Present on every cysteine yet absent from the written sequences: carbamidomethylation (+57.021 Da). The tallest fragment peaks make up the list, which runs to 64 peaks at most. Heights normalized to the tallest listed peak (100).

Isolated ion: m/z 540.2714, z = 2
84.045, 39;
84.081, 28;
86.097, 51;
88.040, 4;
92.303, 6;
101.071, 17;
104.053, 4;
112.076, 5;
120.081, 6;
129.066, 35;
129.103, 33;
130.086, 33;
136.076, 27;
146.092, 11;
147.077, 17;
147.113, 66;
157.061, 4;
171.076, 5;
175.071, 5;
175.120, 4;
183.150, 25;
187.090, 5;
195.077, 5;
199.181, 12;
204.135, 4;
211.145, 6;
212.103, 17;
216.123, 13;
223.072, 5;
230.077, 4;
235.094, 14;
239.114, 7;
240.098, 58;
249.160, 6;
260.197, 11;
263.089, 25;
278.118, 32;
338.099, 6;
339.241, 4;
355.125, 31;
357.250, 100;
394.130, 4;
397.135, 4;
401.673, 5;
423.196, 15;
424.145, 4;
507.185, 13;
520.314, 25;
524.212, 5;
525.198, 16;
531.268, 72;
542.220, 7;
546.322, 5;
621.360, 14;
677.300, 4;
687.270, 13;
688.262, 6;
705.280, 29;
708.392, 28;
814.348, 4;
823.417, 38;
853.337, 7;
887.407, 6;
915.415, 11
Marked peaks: y1 +K 147.113 | y2 +I 260.197 | y3 +P 357.250 | y4 +Y 520.314 | y5 +T 621.360 | y6 +S 708.392 | y7 +D 823.417 | y1-H2O 129.103 | y1-NH3 130.086 | y3-H2O 339.241 | b2-H2O 239.114 | b2-NH3 240.098 | b3-NH3 355.125 | b5-H2O 542.220 | b6-H2O 705.280 | b8-H2O 915.415 | a1 101.071 | parent-H2O(2+) 531.268 | int PI-CO 183.150 | int PI 211.145 | imm Q-NH3 84.045 | imm K-NH3 84.081 | imm L/I 86.097 | imm D 88.040 | imm Y 136.076
Leading candidate: QQDSTYPIK [firm, 99%]
Mods: none
Elemental formula: C47H74N12O17
Calculated monoisotopic mass: 1078.5295 Da
Error: -1.1 ppm
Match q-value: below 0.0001
Protein: Dolichyl-diphosphooligosaccharide--protein glycosyltransferase subunit STT3A (Stt3a, P46978)
Protein positions: 445-453
Protein's organism: Mus musculus

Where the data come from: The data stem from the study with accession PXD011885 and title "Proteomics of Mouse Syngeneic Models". The biological source of the sample is Mus musculus. The sample: strain: MC38; tumor type: colorectal cancer; extract: membrane-enriched fraction. Digestion: trypsin. Spectra were acquired by HCD fragmentation; the instrument was Q Exactive.